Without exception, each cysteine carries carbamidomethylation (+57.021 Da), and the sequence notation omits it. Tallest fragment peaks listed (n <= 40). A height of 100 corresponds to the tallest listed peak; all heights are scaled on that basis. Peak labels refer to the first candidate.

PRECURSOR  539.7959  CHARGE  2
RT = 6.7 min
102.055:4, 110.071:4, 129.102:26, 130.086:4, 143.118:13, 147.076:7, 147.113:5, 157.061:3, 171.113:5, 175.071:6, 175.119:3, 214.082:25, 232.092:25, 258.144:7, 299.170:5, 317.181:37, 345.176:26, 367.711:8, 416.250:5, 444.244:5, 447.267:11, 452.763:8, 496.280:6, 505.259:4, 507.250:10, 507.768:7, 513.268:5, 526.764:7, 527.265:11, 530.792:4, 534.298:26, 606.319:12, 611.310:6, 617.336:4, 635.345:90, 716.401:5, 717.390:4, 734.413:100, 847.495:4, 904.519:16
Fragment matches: 147.113 y1 +K | 447.267 y4 +GSR | 534.298 y5 +S | 635.345 y6 +T | 734.413 y7 +V | 367.711 y7++ | 847.495 y8 +I | 904.519 y9 +G | 452.763 y9++ | 496.280 y10++ +S | 175.071 b2 +SS | 232.092 b3 +G | 345.176 b4 +I | 444.244 b5 +V | 129.102 y1-H2O | 130.086 y1-NH3 | 617.336 y6-H2O | 716.401 y7-H2O | 717.390 y7-NH3 | 157.061 b2-H2O | 214.082 b3-H2O | 147.076 a2 | 317.181 a4 | 416.250 a5 | 530.792 precursor-H2O++ | 143.118 int(GI-CO) | 171.113 int(GI) | 258.144 int(SGI)
ID: SSGIVTSGSRK
Est. probability: 0.99
PTMs: none
Elemental formula: C43H79N15O17
Mass error: -0.5 ppm
Matched intensity: 86%
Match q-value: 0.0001
Source protein: Protein phosphatase 1 regulatory subunit 3A (PPP1R3A, Q16821)
Protein positions: 979-989

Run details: Sample organism: Homo sapiens. Recorded for this sample: material: right atrium biopsy; clinical group: mitral valve regurgitation; fraction: 3. Digestion protease: trypsin. Fragmentation by HCD; spectra measured on Q Exactive.